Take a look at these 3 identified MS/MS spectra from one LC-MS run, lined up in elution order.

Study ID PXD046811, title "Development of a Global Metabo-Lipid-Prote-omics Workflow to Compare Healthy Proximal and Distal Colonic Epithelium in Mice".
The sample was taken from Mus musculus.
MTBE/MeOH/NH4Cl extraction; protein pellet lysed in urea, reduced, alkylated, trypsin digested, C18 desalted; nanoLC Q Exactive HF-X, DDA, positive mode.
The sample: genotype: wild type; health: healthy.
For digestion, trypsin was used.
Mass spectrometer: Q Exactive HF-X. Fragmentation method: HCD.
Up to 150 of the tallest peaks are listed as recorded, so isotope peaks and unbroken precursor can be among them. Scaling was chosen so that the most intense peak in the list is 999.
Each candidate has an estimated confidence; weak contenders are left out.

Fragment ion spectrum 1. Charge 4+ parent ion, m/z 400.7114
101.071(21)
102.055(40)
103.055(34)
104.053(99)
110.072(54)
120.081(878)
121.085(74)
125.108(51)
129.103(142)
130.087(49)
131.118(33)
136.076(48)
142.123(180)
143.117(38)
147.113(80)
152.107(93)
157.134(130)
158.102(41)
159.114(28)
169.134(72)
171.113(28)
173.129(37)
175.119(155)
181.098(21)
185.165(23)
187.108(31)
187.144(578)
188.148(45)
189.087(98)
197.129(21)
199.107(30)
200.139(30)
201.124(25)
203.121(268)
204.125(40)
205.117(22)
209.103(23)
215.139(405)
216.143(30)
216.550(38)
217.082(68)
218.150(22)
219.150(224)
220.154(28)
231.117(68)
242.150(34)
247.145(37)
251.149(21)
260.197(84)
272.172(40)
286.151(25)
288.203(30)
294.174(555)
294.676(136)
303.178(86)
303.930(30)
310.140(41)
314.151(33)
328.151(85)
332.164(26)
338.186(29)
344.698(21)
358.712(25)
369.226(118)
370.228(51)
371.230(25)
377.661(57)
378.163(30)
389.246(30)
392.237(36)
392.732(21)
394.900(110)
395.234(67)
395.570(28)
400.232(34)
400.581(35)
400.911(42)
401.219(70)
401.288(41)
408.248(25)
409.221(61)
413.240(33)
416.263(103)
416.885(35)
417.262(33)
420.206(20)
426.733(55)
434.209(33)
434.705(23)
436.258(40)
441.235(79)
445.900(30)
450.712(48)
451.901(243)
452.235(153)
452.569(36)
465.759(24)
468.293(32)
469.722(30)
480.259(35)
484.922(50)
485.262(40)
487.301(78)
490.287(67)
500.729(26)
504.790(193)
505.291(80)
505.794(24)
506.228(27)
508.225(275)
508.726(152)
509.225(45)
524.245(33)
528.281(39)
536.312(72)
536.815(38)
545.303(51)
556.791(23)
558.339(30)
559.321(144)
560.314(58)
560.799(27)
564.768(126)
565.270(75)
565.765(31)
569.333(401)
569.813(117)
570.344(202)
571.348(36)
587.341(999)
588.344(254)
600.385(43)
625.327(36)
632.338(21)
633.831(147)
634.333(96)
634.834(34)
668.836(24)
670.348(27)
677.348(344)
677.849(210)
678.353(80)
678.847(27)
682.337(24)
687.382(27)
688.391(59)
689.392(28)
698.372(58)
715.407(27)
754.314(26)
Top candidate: FVSEEHRDLALQR
ID confidence: very strong
Explained intensity: 29%; Species: Mus musculus
Fragment annotation: Q immonium at 101.071, E immonium at 102.055, H immonium at 110.072, F immonium at 120.081, F immonium isotope at 121.085, y1 at 175.119, a2 at 219.150, a2 isotope at 220.154, b2 at 247.145, y2-NH3 at 286.151, y2 at 303.178, internal DLAL at 413.240, y3 at 416.263, b7-H2O 2+ at 434.209, b7-NH3 2+ at 434.705, y7 2+ at 436.258, y11 3+ at 451.901, y11 3+ isotope at 452.235, y11 3+ 2nd isotope at 452.569, y12 3+ at 484.922, y4 at 487.301, b8 2+ at 500.729, y8 2+ at 504.790, y8 2+ isotope at 505.291, y8 2+ 2nd isotope at 505.794, y9-NH3 2+ at 560.799, y5 at 600.385, y10 2+ at 633.831, y10 2+ isotope at 634.333, y10 2+ 2nd isotope at 634.834, y11-NH3 2+ at 668.836, y11 2+ at 677.348, y11 2+ isotope at 677.849, y11 2+ 2nd isotope at 678.353, y6 at 715.407

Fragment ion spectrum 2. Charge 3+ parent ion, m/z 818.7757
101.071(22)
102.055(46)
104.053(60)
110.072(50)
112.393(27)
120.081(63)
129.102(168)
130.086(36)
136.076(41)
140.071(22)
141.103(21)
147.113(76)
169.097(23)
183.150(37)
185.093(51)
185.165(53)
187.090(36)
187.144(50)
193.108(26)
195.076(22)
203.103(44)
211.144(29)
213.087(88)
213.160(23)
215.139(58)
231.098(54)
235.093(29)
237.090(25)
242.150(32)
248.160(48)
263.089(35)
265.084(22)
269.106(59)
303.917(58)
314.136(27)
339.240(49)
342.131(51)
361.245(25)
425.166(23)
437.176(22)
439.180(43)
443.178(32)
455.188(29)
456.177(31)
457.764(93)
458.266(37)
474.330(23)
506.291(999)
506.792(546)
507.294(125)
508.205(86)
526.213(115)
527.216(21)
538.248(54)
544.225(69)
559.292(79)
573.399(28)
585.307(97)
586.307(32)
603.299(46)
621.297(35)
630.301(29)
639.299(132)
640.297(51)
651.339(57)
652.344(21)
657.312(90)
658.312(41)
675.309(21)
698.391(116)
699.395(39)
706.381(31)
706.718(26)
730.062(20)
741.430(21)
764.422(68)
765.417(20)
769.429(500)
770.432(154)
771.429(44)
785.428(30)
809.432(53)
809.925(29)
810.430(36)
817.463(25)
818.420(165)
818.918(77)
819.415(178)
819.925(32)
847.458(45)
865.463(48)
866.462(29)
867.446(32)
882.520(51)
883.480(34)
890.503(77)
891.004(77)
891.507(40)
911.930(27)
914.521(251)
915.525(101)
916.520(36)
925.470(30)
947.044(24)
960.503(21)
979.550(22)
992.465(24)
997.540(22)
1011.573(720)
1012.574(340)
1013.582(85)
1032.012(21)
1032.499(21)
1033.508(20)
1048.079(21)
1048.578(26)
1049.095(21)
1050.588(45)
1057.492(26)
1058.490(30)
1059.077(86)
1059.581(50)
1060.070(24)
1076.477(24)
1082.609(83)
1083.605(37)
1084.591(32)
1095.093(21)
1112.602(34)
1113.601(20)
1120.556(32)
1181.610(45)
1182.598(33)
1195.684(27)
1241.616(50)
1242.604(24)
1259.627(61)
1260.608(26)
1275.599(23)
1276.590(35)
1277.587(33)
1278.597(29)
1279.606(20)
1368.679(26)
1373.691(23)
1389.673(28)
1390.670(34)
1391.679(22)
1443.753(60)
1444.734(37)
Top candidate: ETETTLPIKMDLAPPEDVLLTK
ID confidence: very strong
Explained intensity: 58%; Species: Mus musculus
Fragment annotation: a1 at 102.055, M immonium at 104.053, y1-H2O at 129.102, y1-NH3 at 130.086, internal AP-CO at 141.103, y1 at 147.113, internal AP at 169.097, internal LP-CO at 183.150, internal VL-CO at 185.165, internal TL-CO at 187.144, a2 at 203.103, internal LP at 211.144, b2-H2O at 213.087, internal VL at 213.160, internal TL at 215.139, b2 at 231.098, y2 at 248.160, internal PIK at 339.240, b3-H2O at 342.131, y3 at 361.245, internal PPED at 439.180, b4-H2O at 443.178, y8 2+ at 457.764, y8 2+ isotope at 458.266, y4 at 474.330, y9 2+ at 506.291, y9 2+ isotope at 506.792, y9 2+ 2nd isotope at 507.294, internal PPEDV at 538.248, b5-H2O at 544.225, y5 at 573.399, internal PIKMD at 585.307, internal PIKMD isotope at 586.307, internal PPEDVL at 651.339, internal PPEDVL isotope at 652.344, b6-H2O at 657.312, b6-H2O isotope at 658.312, internal PIKMDL at 698.391, internal PIKMDL isotope at 699.395, y14 2+ at 785.428, b8-H2O at 867.446, y16 2+ at 890.503, y16 2+ isotope at 891.004, y16 2+ 2nd isotope at 891.507, y8 at 914.521, y8 isotope at 915.525, y8 2nd isotope at 916.520, y17 2+ at 947.044, y9 at 1011.573, y9 isotope at 1012.574, y9 2nd isotope at 1013.582, y10 at 1082.609, y10 isotope at 1083.605, y20 2+ at 1112.602, y11 at 1195.684, b11-H2O at 1241.616, b11-NH3 at 1242.604, b11 at 1259.627, b13 at 1443.753

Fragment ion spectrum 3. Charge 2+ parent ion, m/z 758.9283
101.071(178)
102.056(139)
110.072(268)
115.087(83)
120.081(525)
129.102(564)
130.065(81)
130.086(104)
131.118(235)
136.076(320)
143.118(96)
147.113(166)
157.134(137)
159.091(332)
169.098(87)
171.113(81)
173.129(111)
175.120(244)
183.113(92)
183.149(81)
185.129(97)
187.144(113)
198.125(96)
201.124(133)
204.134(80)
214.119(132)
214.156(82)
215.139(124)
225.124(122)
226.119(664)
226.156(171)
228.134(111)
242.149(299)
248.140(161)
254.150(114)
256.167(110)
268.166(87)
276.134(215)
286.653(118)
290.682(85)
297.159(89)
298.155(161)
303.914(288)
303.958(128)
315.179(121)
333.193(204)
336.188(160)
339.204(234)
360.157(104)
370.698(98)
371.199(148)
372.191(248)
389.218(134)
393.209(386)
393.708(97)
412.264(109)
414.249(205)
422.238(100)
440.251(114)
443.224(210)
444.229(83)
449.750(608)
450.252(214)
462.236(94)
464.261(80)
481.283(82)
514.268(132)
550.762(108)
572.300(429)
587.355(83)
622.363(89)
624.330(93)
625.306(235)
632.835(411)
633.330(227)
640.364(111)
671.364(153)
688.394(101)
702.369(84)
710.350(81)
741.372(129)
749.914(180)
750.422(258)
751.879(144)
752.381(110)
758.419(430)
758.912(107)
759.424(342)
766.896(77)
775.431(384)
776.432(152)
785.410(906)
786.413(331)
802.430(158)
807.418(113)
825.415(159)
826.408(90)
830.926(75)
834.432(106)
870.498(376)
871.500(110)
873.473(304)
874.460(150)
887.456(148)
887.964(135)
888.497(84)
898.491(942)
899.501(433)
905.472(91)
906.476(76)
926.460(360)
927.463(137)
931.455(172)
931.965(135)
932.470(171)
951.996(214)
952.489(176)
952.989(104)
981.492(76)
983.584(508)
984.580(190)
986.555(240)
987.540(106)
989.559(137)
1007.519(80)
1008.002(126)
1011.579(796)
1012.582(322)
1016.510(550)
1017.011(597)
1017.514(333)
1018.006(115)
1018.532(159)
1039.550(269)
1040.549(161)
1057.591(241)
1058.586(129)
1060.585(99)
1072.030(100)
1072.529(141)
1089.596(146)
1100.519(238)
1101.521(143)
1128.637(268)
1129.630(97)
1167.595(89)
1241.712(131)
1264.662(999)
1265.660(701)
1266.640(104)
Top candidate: QFLAALADLQEAVK
ID confidence: strong
Explained intensity: 22%; Species: Mus musculus
Fragment annotation: a1 at 101.071, E immonium at 102.056, F immonium at 120.081, y1-H2O at 129.102, y1-NH3 at 130.086, y1 at 147.113, a2 at 248.140, internal LAA at 256.167, b2 at 276.134, b3-NH3 at 372.191, b3 at 389.218, y7-NH3 2+ at 393.209, y7-NH3 2+ isotope at 393.708, b4-NH3 at 443.224, b4-NH3 isotope at 444.229, b5-NH3 at 514.268, precursor-H2O 2+ at 749.914, precursor-NH3 2+ at 750.422, y7-NH3 at 785.410, y7-NH3 isotope at 786.413, y7 at 802.430, y8 at 873.473, y9 at 986.555, y10 at 1057.591, y10 isotope at 1058.586, y11 at 1128.637, y11 isotope at 1129.630, y12 at 1241.712